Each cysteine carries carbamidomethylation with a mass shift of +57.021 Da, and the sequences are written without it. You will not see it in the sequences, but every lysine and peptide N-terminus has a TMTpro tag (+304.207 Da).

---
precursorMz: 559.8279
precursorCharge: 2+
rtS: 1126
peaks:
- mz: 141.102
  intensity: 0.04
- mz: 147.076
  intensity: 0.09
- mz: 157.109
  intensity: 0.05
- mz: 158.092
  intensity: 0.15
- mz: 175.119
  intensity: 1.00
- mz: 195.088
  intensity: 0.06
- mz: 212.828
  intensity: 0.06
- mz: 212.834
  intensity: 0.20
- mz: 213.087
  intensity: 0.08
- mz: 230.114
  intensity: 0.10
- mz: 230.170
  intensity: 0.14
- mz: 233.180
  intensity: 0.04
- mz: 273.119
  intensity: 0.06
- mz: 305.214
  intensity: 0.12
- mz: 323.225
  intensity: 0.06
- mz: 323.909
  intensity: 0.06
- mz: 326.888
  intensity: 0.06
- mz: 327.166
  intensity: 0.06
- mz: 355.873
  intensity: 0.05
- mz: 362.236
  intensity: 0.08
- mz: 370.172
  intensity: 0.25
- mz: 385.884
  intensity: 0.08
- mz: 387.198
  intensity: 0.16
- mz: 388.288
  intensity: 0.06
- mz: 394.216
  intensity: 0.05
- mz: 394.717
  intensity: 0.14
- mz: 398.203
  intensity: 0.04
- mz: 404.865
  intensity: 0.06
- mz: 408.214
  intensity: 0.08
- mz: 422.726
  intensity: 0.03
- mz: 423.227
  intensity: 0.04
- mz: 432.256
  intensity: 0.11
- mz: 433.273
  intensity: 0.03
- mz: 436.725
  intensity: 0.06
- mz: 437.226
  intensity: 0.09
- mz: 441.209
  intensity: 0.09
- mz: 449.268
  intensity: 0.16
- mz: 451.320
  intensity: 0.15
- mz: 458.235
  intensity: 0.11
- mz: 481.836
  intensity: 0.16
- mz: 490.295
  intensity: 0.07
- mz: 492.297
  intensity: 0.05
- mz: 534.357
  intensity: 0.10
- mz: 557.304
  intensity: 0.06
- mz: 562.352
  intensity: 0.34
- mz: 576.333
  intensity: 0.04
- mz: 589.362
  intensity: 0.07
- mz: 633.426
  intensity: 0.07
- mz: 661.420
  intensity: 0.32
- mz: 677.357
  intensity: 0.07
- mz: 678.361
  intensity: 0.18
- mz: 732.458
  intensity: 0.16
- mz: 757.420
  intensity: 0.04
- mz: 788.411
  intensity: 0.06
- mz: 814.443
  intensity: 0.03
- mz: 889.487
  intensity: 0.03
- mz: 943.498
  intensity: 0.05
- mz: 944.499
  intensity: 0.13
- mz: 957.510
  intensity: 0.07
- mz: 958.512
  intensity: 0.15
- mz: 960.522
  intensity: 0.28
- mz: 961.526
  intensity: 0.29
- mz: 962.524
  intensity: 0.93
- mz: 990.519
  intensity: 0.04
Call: GSLVAPDR [99%]
PTMs: only the fixed ones | Matched intensity: 41% | Bonds covered: 6 of 7 | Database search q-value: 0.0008 | Organism: Rattus norvegicus | Precursor neutral mass: 1117.641 Da | Residues the ladder does not order: P6-D7
Ion assignments: 175.119 y1, 387.198 y3, 458.235 y4, 557.304 y5, 757.420 y7, 362.236 b1, 449.268 b2, 562.352 b3, 661.420 b4, 732.458 b5, 157.109 y1-H2O, 158.092 y1-NH3, 273.119 y2-NH3, 370.172 y3-NH3, 441.209 y4-NH3, 534.357 a3, 633.426 a4, 305.214 whole tag

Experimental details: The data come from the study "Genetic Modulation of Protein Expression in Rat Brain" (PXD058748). Derived from Rattus norvegicus. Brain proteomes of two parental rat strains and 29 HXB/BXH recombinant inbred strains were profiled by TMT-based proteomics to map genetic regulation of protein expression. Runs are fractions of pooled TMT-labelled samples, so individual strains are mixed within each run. Conditions of this sample: material: whole brain. Proteolysis was carried out with trypsin. Acquisition: HCD on Orbitrap Fusion.